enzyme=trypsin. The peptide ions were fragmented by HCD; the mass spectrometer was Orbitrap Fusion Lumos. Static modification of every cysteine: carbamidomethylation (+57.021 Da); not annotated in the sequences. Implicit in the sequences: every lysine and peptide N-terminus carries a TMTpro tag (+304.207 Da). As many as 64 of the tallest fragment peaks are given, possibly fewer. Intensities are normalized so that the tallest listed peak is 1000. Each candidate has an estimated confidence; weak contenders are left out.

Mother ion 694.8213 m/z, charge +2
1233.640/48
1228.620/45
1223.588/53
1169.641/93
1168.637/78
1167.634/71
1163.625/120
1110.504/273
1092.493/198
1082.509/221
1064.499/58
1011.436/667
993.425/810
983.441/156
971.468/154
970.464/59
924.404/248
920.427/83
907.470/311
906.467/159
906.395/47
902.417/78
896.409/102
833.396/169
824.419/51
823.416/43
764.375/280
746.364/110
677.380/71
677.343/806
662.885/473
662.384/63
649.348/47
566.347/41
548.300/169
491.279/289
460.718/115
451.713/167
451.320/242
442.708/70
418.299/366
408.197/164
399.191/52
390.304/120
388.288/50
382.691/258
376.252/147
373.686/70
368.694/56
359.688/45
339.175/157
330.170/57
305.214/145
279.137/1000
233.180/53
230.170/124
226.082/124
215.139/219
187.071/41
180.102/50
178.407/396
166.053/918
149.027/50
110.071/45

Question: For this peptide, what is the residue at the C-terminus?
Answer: Methionine [M].

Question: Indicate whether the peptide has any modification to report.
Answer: Reportable modification: yes; oxidation on M10.

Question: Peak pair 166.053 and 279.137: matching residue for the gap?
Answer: Spacing 113.084 -> leucine or isoleucine (L/I), residue mass 113.084.

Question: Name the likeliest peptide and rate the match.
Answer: ADGESCSVLM[+15.9949]
Confidence: very high

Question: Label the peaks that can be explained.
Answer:
y1	166.053
y2	279.137
b1	376.252
b2	491.279
b3	548.300
b4	677.343
b5	764.375
b6	924.404
b7	1011.436
b8	1110.504
b9	1223.588
y2-CH4SO	215.139
b5-H2O	746.364
b6-H2O	906.395
b7-H2O	993.425
b8-H2O	1092.493
a4	649.348
a6	896.409
a7	983.441
a8	1082.509
internal-GE	187.071
cleaved tag	305.214

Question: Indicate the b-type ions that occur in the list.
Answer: b1, b2, b3, b4, b5, b6, b7, b8 and b9.

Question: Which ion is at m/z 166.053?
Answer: m/z 166.053 corresponds to y1, i.e. the last residue (M), charge 1+.

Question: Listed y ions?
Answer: y1 and y2.